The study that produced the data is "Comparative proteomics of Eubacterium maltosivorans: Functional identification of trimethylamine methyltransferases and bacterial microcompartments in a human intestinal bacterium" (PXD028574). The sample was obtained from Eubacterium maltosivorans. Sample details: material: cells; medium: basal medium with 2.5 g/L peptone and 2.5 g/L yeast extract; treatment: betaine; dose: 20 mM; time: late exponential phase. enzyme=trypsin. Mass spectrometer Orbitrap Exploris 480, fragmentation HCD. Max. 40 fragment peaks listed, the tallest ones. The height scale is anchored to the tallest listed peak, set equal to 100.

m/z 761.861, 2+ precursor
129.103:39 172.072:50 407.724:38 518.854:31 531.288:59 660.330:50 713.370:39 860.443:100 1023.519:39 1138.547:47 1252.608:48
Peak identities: 172.07 b2, 531.29 y5, 660.33 y6, 860.44 y8, 1023.52 y9, 1138.55 y10
Peptide call: GNVNDYSLEGLEGR
Confidence in the match: 0.90
Mods: none
Monoisotopic mass: 1521.7059 Da
Explained intensity: 64%
Measured neutral mass: 1521.707 Da
Order not fixed by the main ion series: G1-N2, V3-N4, S7-L8, G10-R14